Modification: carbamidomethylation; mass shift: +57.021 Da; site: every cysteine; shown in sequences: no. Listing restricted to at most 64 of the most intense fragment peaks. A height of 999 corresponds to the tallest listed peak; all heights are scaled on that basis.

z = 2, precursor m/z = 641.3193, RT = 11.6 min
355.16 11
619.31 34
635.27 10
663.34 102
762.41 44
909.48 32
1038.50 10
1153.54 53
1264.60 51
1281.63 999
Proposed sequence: KDEFVGSTVSGR
Confidence in the match: 90%
Also possible: none close
PTMs: none; Chemical formula: C54H88N16O20; Mass error: -9.4 ppm; Matched intensity: 21%; Backbone bonds with an ion: 5 of 11; Taxon: Periconia digitata; Precursor neutral mass: 1280.624 Da
Peak labels:
663.34 → y7
762.41 → y8
909.48 → y9
1038.50 → y10
1153.54 → y11
619.31 → b5
355.16 → b3-H2O

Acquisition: Derived from Periconia digitata. The sample: strain: Y3 (CNCM I-4278); material: mycelium. Digestion was done with trypsin. Spectrometer: timsTOF Pro.